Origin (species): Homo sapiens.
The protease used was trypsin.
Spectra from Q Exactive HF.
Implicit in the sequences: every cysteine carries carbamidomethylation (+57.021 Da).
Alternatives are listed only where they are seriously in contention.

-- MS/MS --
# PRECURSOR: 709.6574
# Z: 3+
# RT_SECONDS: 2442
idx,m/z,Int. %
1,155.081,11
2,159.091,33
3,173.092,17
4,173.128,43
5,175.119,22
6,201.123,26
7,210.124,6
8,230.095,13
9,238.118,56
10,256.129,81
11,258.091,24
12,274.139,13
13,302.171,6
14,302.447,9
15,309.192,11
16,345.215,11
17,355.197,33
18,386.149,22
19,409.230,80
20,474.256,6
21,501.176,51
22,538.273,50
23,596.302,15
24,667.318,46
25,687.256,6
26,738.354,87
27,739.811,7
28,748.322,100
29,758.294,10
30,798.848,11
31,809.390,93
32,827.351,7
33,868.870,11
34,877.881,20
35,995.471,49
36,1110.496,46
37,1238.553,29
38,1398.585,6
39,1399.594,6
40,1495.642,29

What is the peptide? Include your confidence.
ATTVTGTPCQDWAAQ[+0.9840]EPHR
Match probability: 0.99

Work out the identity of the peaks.
b2-H2O at 155.081, immonium W at 159.091, b2 at 173.092, int TV-CO at 173.128, y1 at 175.119, int TV at 201.123, int PC-CO at 230.095, b3-H2O at 256.129, int PC at 258.091, b3 at 274.139, int TTV at 302.171, b4-H2O at 355.197, int PCQ at 386.149, y3 at 409.230, b5 at 474.256, int PCQD at 501.176, y4 at 538.273, y5 at 667.318, int PCQDW at 687.256, y6 at 738.354, y12-NH3++ at 739.811, y12++ at 748.322, int PCQDWA at 758.294, y13++ at 798.848, y7 at 809.390, y14++ at 827.351, y15-H2O++ at 868.870, y15++ at 877.881, y8 at 995.471, y9 at 1110.496, y10 at 1238.553, y11 at 1398.585, y11 M+1 at 1399.594, y12 at 1495.642

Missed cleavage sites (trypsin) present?
Missed cleavages: none.